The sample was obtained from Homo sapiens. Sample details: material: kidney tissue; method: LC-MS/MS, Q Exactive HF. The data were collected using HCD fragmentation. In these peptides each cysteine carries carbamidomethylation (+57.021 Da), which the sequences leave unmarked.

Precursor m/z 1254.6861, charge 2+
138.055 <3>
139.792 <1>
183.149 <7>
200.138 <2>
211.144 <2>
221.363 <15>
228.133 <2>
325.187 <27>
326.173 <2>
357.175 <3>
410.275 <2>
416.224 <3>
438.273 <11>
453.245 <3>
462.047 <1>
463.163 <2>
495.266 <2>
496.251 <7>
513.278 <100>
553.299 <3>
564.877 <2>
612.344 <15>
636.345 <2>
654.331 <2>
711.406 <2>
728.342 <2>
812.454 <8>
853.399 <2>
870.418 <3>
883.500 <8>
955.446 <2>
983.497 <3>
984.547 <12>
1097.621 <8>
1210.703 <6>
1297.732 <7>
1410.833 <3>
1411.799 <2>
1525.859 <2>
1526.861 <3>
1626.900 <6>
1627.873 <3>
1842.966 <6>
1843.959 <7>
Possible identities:
1. DIPINISETDLSLLTATVVPPSGR - 99%
Molecular formula: C110H186N28O38; Explained intensity: 84%; Bond coverage: 16 of 23; Protein match: Filamin-A (FLNA, P21333); Location: 1970-1993; Organism: Homo sapiens; Measured neutral mass: 2507.358 Da
Interpreted peaks: 513.28 [y5] | 325.19 [int. PIN] | 612.34 [y6] | 984.55 [y10] | 438.27 [int. IPIN] | 812.45 [y8] | 1097.62 [y11] | 883.50 [y9] | 1297.73 [y13] | 496.25 [y5-NH3] | 1843.96 [y18 isotope] | 183.15 [int. IP-CO] | 1626.90 [y16] | 1210.70 [y12] | 1842.97 [y18] | 553.30 [b5] | 1410.83 [y14] | 983.50 [b9] | 1526.86 [y15 isotope] | 416.22 [y4] | 711.41 [y7] | 1525.86 [y15] | 228.13 [int. IN] | 495.27 [y5-H2O] | 211.14 [int. IP] | 200.14 [int. IN-CO] | 326.17 [b3]